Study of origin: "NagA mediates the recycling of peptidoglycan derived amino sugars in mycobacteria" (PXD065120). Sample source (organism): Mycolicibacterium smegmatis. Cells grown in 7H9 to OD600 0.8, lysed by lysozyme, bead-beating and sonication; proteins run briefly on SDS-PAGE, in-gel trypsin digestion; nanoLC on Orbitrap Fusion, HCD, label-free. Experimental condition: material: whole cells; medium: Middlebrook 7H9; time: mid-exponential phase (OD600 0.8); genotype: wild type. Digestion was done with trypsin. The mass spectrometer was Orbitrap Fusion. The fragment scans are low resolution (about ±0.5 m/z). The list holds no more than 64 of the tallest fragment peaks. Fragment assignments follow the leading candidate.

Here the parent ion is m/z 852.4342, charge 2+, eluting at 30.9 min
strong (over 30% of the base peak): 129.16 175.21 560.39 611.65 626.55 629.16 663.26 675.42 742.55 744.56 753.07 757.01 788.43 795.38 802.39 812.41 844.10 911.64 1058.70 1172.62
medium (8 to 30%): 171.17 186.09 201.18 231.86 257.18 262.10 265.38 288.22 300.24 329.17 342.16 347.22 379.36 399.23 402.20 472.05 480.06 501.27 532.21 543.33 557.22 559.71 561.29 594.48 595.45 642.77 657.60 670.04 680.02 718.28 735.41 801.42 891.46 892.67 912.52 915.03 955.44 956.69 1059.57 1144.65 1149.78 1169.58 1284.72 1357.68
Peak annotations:
  175.21 y1
  560.39 y5
  675.42 y6
  812.41 y7
  911.64 y8
  1058.70 y9
  1172.62 y10
  1357.68 y12
  753.07 y13(2+)
  788.43 y14(2+)
  347.22 b3
  892.67 b8
  1144.65 b10
  257.18 y2-NH3
  543.33 y5-NH3
  561.29 y5 iso1
  912.52 y8 iso1
  1059.57 y9 iso1
Match: KAFGQNFVHDANTVR, probability 99%
Molecular formula: C75H114N24O22 | Cleavages seen: 10 of 14 | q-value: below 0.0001 | Source protein: Ribosomal RNA small subunit methyltransferase A (ksgA, A0R3D9) | Protein's organism: Mycolicibacterium smegmatis | Precursor neutral mass: 1702.854 Da | Residues whose order the peaks leave open: G4-Q5, A11-V14